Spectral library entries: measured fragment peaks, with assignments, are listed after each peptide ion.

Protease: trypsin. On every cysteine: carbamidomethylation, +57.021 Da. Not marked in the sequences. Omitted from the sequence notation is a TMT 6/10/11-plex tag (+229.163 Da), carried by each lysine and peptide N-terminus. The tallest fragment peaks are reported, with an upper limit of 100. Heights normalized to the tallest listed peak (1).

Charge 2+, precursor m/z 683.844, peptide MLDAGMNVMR
* 110.071 = 0.089
* 112.087 = 0.079 R-NH3 immonium
* 113.071 = 0.028
* 115.086 = 0.053
* 116.070 = 0.049
* 120.080 = 0.048
* 124.087 = 0.051
* 136.075 = 0.083
* 155.081 = 0.027
* 155.118 = 0.023
* 157.097 = 0.055
* 157.108 = 0.022 y1-H2O
* 158.092 = 0.171 y1-NH3
* 159.091 = 0.027
* 160.042 = 0.027
* 173.149 = 0.030
* 174.069 = 0.052
* 175.119 = 0.711 y1
* 175.156 = 0.067
* 176.019 = 0.021
* 178.053 = 0.176
* 186.123 = 0.043
* 186.152 = 0.021
* 188.159 = 0.135
* 201.123 = 0.024
* 210.025 = 0.069
* 214.673 = 0.133
* 230.170 = 1.000 whole tag
* 246.090 = 0.045 internal MN
* 248.180 = 0.214
* 256.165 = 0.045
* 260.106 = 0.025 internal AGM
* 273.212 = 0.022
* 289.133 = 0.125 y2-NH3
* 302.148 = 0.025
* 303.111 = 0.045 internal GMN
* 306.158 = 0.052 y2
* 330.186 = 0.051
* 333.215 = 0.208 a1
* 345.159 = 0.031 internal MNV
* 345.196 = 0.053
* 361.209 = 0.252 b1
* 374.146 = 0.023 internal AGMN
* 376.275 = 0.111
* 388.200 = 0.035 y3-NH3
* 402.180 = 0.032 internal GMNV
* 405.226 = 0.046 y3
* 442.245 = 0.061
* 445.222 = 0.023
* 446.299 = 0.051 a2
* 456.758 = 0.023
* 458.279 = 0.042
* 470.756 = 0.083
* 472.326 = 0.021
* 473.217 = 0.043
* 474.294 = 0.109 b2
* 475.344 = 0.034
* 502.241 = 0.077 y4-NH3
* 502.319 = 0.026
* 513.300 = 0.025
* 517.334 = 0.022
* 519.270 = 0.033 y4
* 531.286 = 0.028
* 589.320 = 0.521 b3
* 607.836 = 0.024
* 621.342 = 0.057
* 628.341 = 0.041
* 650.334 = 0.072
* 658.386 = 0.023
* 660.356 = 0.112 b4
* 662.906 = 0.077
* 675.894 = 0.032
* 692.380 = 0.039
* 707.328 = 0.050 y6
* 717.378 = 0.450 b5
* 732.410 = 0.049
* 749.402 = 0.028
* 761.340 = 0.030 y7-NH3
* 778.368 = 0.766 y7
* 806.419 = 0.038
* 820.422 = 0.048 a6
* 848.419 = 0.206 b6
* 877.460 = 0.029
* 893.389 = 0.108 y8
* 896.497 = 0.022
* 934.463 = 0.039 a7
* 944.443 = 0.025 b7-H2O
* 962.460 = 0.315 b7
* 982.541 = 0.033
* 1006.478 = 0.129 y9
* 1033.533 = 0.025 a8
* 1061.526 = 0.083 b8
* 1105.567 = 0.029
* 1137.515 = 0.082
* 1191.525 = 0.022
* 1192.536 = 0.060
* 1208.555 = 0.125
* 1209.413 = 0.025
* 1209.556 = 0.235
* 1210.556 = 0.289
Confidence: 0.99

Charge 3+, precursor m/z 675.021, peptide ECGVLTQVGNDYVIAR
* 110.071 = 0.641
* 111.044 = 0.206
* 115.087 = 0.064
* 120.081 = 0.167
* 133.086 = 0.687
* 136.076 = 0.255 Y immonium
* 155.070 = 0.107
* 158.092 = 0.087 y1-NH3
* 159.091 = 0.071
* 160.042 = 0.065
* 169.134 = 0.066
* 175.119 = 0.377 y1
* 175.156 = 0.092
* 177.112 = 0.119
* 178.053 = 0.125
* 183.113 = 0.118
* 185.165 = 0.057
* 188.160 = 0.081
* 197.128 = 0.135
* 209.103 = 0.094
* 210.025 = 0.082
* 212.102 = 0.082
* 214.155 = 0.073
* 215.139 = 0.082
* 229.130 = 0.060 y2-NH3
* 230.113 = 0.182
* 230.170 = 1.000 whole tag
* 246.155 = 0.111 y2
* 248.180 = 0.404
* 263.138 = 0.061
* 266.691 = 0.146
* 287.098 = 0.097 internal GND
* 341.202 = 0.057
* 343.254 = 0.107
* 358.227 = 0.109
* 359.212 = 0.085 b1
* 359.239 = 0.138 y3
* 376.275 = 0.490
* 377.194 = 0.067
* 402.254 = 0.064
* 405.140 = 0.073
* 436.230 = 0.058
* 444.743 = 0.099
* 445.239 = 0.114
* 456.291 = 0.107
* 458.308 = 0.087 y4
* 473.723 = 0.062
* 481.759 = 0.071
* 487.271 = 0.276
* 489.360 = 0.068
* 506.316 = 0.142
* 519.243 = 0.164 b2
* 520.311 = 0.064
* 523.779 = 0.157
* 532.376 = 0.078
* 547.292 = 0.088
* 548.267 = 0.057 a3
* 559.293 = 0.102
* 564.320 = 0.085
* 576.264 = 0.730 b3
* 577.350 = 0.111
* 595.281 = 0.145
* 598.334 = 0.316
* 616.323 = 0.118
* 621.371 = 0.403 y5
* 633.852 = 0.426
* 634.344 = 0.292
* 647.339 = 0.489
* 649.083 = 0.063
* 649.812 = 0.161
* 657.411 = 0.077
* 687.399 = 0.144
* 692.395 = 0.091
* 702.379 = 0.227
* 733.925 = 0.067
* 735.383 = 0.106
* 736.400 = 0.140 y6
* 753.380 = 0.119
* 760.408 = 0.090
* 761.417 = 0.149
* 763.381 = 0.437
* 779.430 = 0.163
* 788.414 = 0.469 b5
* 850.453 = 0.164
* 852.442 = 0.078
* 857.501 = 0.058
* 862.452 = 0.172
* 871.451 = 0.165 b6-H2O
* 879.476 = 0.134
* 889.461 = 0.117 b6
* 890.446 = 0.099
* 907.461 = 0.659 y8
* 909.452 = 0.066
* 949.497 = 0.191
* 978.527 = 0.071
* 989.521 = 0.060 a7
* 1006.528 = 0.161 y9
* 1017.517 = 0.064 b7
* 1046.548 = 0.133
* 1109.573 = 0.065
Confidence: 0.99

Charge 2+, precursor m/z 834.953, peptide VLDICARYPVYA
* 110.071 = 0.090
* 112.087 = 0.034 R-NH3 immonium
* 115.087 = 0.055
* 117.295 = 0.025
* 120.081 = 0.045
* 133.043 = 0.063 C(cam) immonium
* 136.070 = 0.026
* 136.076 = 0.403 Y immonium
* 139.894 = 0.029
* 157.132 = 0.022
* 159.076 = 0.027
* 160.412 = 0.022
* 169.134 = 0.141
* 173.150 = 0.034
* 175.119 = 0.027
* 175.156 = 0.042
* 177.576 = 0.022
* 178.053 = 0.047
* 188.159 = 0.110
* 197.128 = 0.116
* 211.119 = 0.060
* 211.144 = 0.024
* 226.118 = 0.036
* 229.165 = 0.032
* 230.170 = 1.000 whole tag
* 248.180 = 0.110
* 253.117 = 0.126 y2
* 261.122 = 0.044
* 274.119 = 0.029
* 275.150 = 0.022
* 280.590 = 0.024
* 298.922 = 0.024
* 301.243 = 0.329 a1
* 311.138 = 0.038
* 329.238 = 0.349 b1
* 333.862 = 0.027
* 335.721 = 0.044
* 360.192 = 0.043 internal YPV
* 370.735 = 0.025
* 371.149 = 0.098
* 376.275 = 0.147
* 441.198 = 0.033
* 442.321 = 0.096 b2
* 449.239 = 0.055 y4
* 473.328 = 0.054
* 488.704 = 0.022
* 501.259 = 0.033 internal ICAR
* 515.306 = 0.030
* 515.810 = 0.039
* 529.304 = 0.098 b7²⁺
* 529.804 = 0.159
* 557.349 = 0.469 b3
* 577.354 = 0.043
* 596.837 = 0.037
* 597.341 = 0.045
* 630.365 = 0.052
* 636.334 = 0.045
* 659.865 = 0.060
* 670.432 = 0.127 b4
* 695.399 = 0.123
* 706.433 = 0.029
* 709.397 = 0.052
* 739.449 = 0.033
* 743.448 = 0.066
* 776.934 = 0.066
* 789.436 = 0.030
* 799.931 = 0.134
* 830.464 = 0.070 b5
* 839.439 = 0.038 y7
* 872.506 = 0.038
* 891.497 = 0.023
* 901.497 = 0.032 b6
* 902.496 = 0.056
* 918.528 = 0.036
* 919.520 = 0.041
* 996.516 = 0.030
* 1040.570 = 0.066 b7-NH3
* 1041.585 = 0.141
* 1112.549 = 0.116 y9
* 1113.554 = 0.241
* 1204.637 = 0.038
* 1228.580 = 0.068
* 1340.655 = 0.033 y11
* 1341.662 = 0.140
* 1440.732 = 0.030
* 1441.732 = 0.068
* 1494.756 = 0.034
* 1495.742 = 0.041
* 1511.763 = 0.074
* 1512.777 = 0.140
* 1513.776 = 0.159
Confidence: 0.99

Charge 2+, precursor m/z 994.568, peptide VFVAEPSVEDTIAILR
* 114.652 = 0.036
* 120.081 = 0.044 F immonium
* 163.159 = 0.029
* 167.081 = 0.057
* 173.149 = 0.035
* 175.119 = 0.362 y1
* 175.155 = 0.061
* 185.128 = 0.042 internal IA
* 188.159 = 0.082
* 215.080 = 0.046
* 215.109 = 0.043
* 215.128 = 0.038
* 230.170 = 1.000 whole tag
* 233.897 = 0.036
* 247.144 = 0.036 internal FV
* 266.151 = 0.037
* 271.175 = 0.112 y2-NH3
* 286.176 = 0.049 internal TIA
* 288.202 = 0.040 y2
* 301.243 = 0.511 a1
* 328.254 = 0.045
* 329.237 = 0.736 b1
* 374.408 = 0.034
* 399.258 = 0.039 internal TIAI
* 413.200 = 0.068 internal EPSV
* 430.768 = 0.030
* 448.310 = 0.132 a2
* 472.325 = 0.049 y4
* 476.306 = 0.784 b2
* 528.228 = 0.103 internal PSVED
* 547.379 = 0.148 a3
* 575.373 = 0.494 b3
* 585.405 = 0.056 y5
* 599.585 = 0.033
* 611.263 = 0.090
* 618.417 = 0.038 a4
* 629.273 = 0.035 internal PSVEDT
* 642.427 = 0.110
* 646.409 = 0.342 b4
* 686.453 = 0.478 y6
* 747.455 = 0.078 a5
* 775.454 = 0.526 b5
* 801.479 = 0.147 y7
* 919.129 = 0.033
* 959.533 = 0.068 b7
* 960.381 = 0.036
* 1029.583 = 0.048 y9
* 1123.791 = 0.036
* 1213.672 = 0.382 y11
* 1302.678 = 0.035 b10
* 1342.707 = 0.060 y12
* 1375.486 = 0.039
* 1403.722 = 0.046 b11
* 1404.698 = 0.034
* 1413.745 = 0.147 y13
* 1512.810 = 0.091 y14
* 1659.885 = 0.097 y15
* 1717.392 = 0.039
* 1830.996 = 0.092
Confidence: 0.99

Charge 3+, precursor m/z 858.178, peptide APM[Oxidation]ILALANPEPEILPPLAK
* 110.071 = 0.190
* 119.049 = 0.024
* 120.081 = 0.051
* 136.075 = 0.293
* 157.133 = 0.028
* 175.119 = 0.064
* 183.149 = 0.115
* 185.128 = 0.026
* 186.087 = 0.033
* 195.076 = 0.029
* 195.112 = 0.030
* 197.128 = 0.028
* 199.107 = 0.173
* 201.087 = 0.041
* 209.092 = 0.026
* 211.143 = 0.072
* 212.102 = 0.037
* 226.118 = 0.036
* 227.102 = 0.632
* 230.169 = 0.284 whole tag
* 235.119 = 0.100
* 239.113 = 0.029
* 248.180 = 0.090
* 273.150 = 0.035
* 273.212 = 0.038 a1
* 293.112 = 0.032
* 301.206 = 0.123 b1
* 305.194 = 0.065
* 306.155 = 0.025
* 307.091 = 0.030
* 308.195 = 0.035 internal LPP
* 312.191 = 0.050
* 322.149 = 0.025
* 329.226 = 0.105 y4²⁺
* 329.691 = 0.083
* 340.163 = 0.033
* 340.185 = 0.290 internal PEI
* 341.146 = 0.034 internal NPE
* 350.133 = 0.033
* 353.719 = 0.038
* 355.160 = 0.089
* 364.230 = 0.029
* 376.274 = 0.250 y1
* 377.729 = 0.024
* 377.754 = 0.249 y5²⁺
* 386.234 = 0.242
* 397.244 = 0.026
* 413.765 = 0.044
* 414.265 = 0.047
* 419.237 = 0.026
* 421.752 = 0.217
* 425.273 = 0.036
* 447.311 = 0.223 y2
* 453.198 = 0.039 internal PEPE
* 453.269 = 0.064 internal PEIL
* 472.324 = 0.051
* 478.296 = 0.046
* 481.292 = 0.025 b3-CH4SO
* 489.285 = 0.048
* 529.316 = 0.029
* 536.305 = 0.057
* 538.800 = 0.040
* 545.294 = 0.091 b3
* 560.394 = 0.114 y3
* 574.375 = 0.026
* 579.380 = 0.042
* 594.379 = 0.060 b4-CH4SO
* 602.371 = 0.098
* 619.860 = 0.024
* 628.385 = 0.118
* 638.369 = 0.032
* 643.870 = 0.030
* 657.448 = 0.292 y4
* 658.377 = 0.192 b4
* 701.436 = 0.043
* 706.434 = 0.193
* 727.452 = 0.142
* 752.377 = 0.048
* 753.495 = 0.031
* 754.499 = 1.000 y5
* 771.463 = 0.105 b5
* 778.498 = 0.131 b6-CH4SO
* 791.527 = 0.031
* 818.909 = 0.027
* 823.445 = 0.026
* 826.520 = 0.070
* 842.499 = 0.227 b6
* 850.910 = 0.054
* 867.582 = 0.095 y6
* 867.945 = 0.025
* 891.581 = 0.107 b7-CH4SO
* 897.556 = 0.025
* 900.443 = 0.030
* 955.579 = 0.068 b7
* 962.617 = 0.069 b8-CH4SO
* 1026.615 = 0.077 b8
* 1076.656 = 0.059 b9-CH4SO
* 1140.661 = 0.085 b9
* 1141.661 = 0.085 b9 13C
* 1206.759 = 0.061 y9
Confidence: 0.99

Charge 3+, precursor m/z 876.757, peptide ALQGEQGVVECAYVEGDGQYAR
* 110.071 = 0.039
* 112.087 = 0.028 R-NH3 immonium
* 133.043 = 0.134 C(cam) immonium
* 136.075 = 0.261 Y immonium
* 141.066 = 0.030
* 147.076 = 0.029
* 158.092 = 0.067 y1-NH3
* 169.061 = 0.040 internal GE-H2O
* 175.119 = 0.317 y1
* 178.053 = 0.175
* 181.060 = 0.042
* 186.087 = 0.143 internal QG
* 187.071 = 0.071 internal GE
* 199.071 = 0.030
* 201.123 = 0.060 internal VE-CO
* 204.080 = 0.062 internal CA-CO
* 207.112 = 0.053 internal AY-CO
* 210.025 = 0.036
* 224.103 = 0.048
* 229.118 = 0.151 internal VE
* 229.129 = 0.031 y2-NH3
* 230.170 = 0.197 whole tag
* 232.074 = 0.105 internal CA
* 235.107 = 0.064 internal AY
* 235.143 = 0.131 internal YV-CO
* 240.097 = 0.036
* 244.074 = 0.027
* 246.156 = 0.117 y2
* 248.180 = 0.092
* 263.139 = 0.037 internal YV
* 270.108 = 0.050
* 271.678 = 0.034
* 272.069 = 0.048 internal EC-H2O
* 273.212 = 0.047 a1
* 290.080 = 0.066 internal EC
* 297.118 = 0.027 internal QGE-H2O
* 298.102 = 0.034
* 298.139 = 0.166
* 300.189 = 0.028
* 301.113 = 0.027 internal DGQ
* 301.206 = 0.112 b1
* 315.129 = 0.029 internal QGE
* 329.238 = 0.059
* 340.125 = 0.040
* 343.106 = 0.101 internal ECA-H2O
* 350.712 = 0.031
* 358.135 = 0.041 internal GDGQ
* 361.117 = 0.040 internal ECA
* 364.710 = 0.107
* 369.176 = 0.041
* 372.152 = 0.026 internal GEQG
* 376.275 = 0.063
* 386.296 = 0.031 a2
* 389.147 = 0.071 internal VEC
* 392.192 = 0.083 y3-NH3
* 395.137 = 0.121 internal CAY
* 409.219 = 0.106 y3
* 414.291 = 0.223 b2
* 419.733 = 0.042
* 428.306 = 0.048
* 428.739 = 0.071
* 448.244 = 0.074
* 457.249 = 1.000
* 469.167 = 0.034
* 492.787 = 0.057
* 494.822 = 0.029
* 506.784 = 0.192
* 514.353 = 0.027 a3
* 527.376 = 0.035
* 537.275 = 0.037 y4
* 542.349 = 0.377 b3
* 556.319 = 0.064
* 577.272 = 0.041 y5-NH3
* 594.298 = 0.783 y5
* 599.370 = 0.208 b4
* 700.418 = 0.103 a5
* 709.324 = 0.068 y6
* 728.343 = 0.031
* 728.412 = 0.366 b5
* 745.438 = 0.029
* 749.322 = 0.035 y7-NH3
* 766.345 = 0.465 y7
* 813.435 = 0.031
* 828.471 = 0.055 a6
* 856.470 = 0.306 b6
* 895.388 = 0.403 y8
* 895.485 = 0.036 b7-H2O
* 896.473 = 0.031 b7-NH3
* 913.491 = 0.900 b7
* 984.563 = 0.137 a8
* 994.456 = 0.249 y9
* 1012.559 = 0.482 b8
* 1111.625 = 0.106 b9
* 1157.519 = 0.143 y10
* 1228.553 = 0.066 y11
* 1240.665 = 0.055 b10
* 1241.668 = 0.067 b10 13C
* 1388.580 = 0.044 y12
* 1517.624 = 0.031 y13
* 1518.631 = 0.042 y13 13C
Confidence: 0.99